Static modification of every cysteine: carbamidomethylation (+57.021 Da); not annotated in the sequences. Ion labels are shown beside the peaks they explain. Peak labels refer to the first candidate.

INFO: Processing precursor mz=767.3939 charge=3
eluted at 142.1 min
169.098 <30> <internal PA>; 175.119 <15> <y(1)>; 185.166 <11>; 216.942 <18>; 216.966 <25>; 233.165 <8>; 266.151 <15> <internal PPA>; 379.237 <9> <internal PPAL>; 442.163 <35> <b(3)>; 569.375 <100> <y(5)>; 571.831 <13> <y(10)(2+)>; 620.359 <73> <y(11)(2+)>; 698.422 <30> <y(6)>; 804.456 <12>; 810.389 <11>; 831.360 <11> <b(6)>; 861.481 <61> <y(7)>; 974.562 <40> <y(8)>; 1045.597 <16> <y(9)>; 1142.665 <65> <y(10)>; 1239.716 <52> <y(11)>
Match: YYDFIEVMPPALYEPLLAR
Match confidence: 99%
Elemental formula: C111H162N22O29S
Theoretical neutral mass: 2299.1599 Da
Precursor mass error: -0.0 ppm
Protein match: DNA polymerase III PolC-type (polC, Q8DWE0)
Location: 690-708
Measured neutral mass: 2299.160 Da
Order not fixed by the main ion series: Y1-D3, F4-E6, V7-M8, P15-A18

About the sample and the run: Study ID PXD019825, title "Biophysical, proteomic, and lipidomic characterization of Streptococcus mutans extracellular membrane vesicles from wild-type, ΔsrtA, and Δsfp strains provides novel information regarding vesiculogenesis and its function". Species: Streptococcus mutans serotype C. Recorded for this sample: material: cytoplasmic membrane; medium: Terleckyj defined medium; genotype: srtA deletion. The peptides come from proteins digested with trypsin. The data come from Q Exactive HF.